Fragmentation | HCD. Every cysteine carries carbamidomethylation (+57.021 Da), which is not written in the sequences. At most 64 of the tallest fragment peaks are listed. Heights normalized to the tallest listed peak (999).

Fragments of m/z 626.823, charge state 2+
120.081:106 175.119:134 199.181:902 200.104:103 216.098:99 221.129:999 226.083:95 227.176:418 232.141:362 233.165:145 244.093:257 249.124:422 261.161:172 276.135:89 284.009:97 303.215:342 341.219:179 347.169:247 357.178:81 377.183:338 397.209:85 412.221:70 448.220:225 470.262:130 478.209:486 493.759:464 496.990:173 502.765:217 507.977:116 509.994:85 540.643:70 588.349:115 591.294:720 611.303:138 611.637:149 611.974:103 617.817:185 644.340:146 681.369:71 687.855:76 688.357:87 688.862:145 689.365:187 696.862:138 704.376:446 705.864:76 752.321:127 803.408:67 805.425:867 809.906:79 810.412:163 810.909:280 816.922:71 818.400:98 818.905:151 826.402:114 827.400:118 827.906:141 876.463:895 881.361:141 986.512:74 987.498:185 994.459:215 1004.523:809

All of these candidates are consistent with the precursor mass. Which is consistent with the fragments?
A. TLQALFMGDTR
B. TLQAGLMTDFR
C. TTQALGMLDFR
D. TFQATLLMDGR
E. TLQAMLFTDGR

Final answer: D, TFQATLLMDGR. Matched b and y ions stand at 3 for A, 1 for B, 1 for C, 13 for D and 5 for E.

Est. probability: 0.99
Marked peaks: 175.119: y1 | 232.141: y2 | 347.169: y3 | 478.209: y4 | 591.294: y5 | 704.376: y6 | 805.425: y7 | 876.463: y8 | 1004.523: y9 | 502.765: y9²⁺ | 249.124: b2 | 377.183: b3 | 448.220: b4 | 986.512: y9-H2O | 987.498: y9-NH3 | 493.759: y9-H2O²⁺ | 644.340: b6-H2O | 221.129: a2 | 617.817: precursor-H2O²⁺ | 199.181: internal LL-CO | 200.104: internal QA | 227.176: internal LL | 276.135: internal FQ | 120.081: immonium F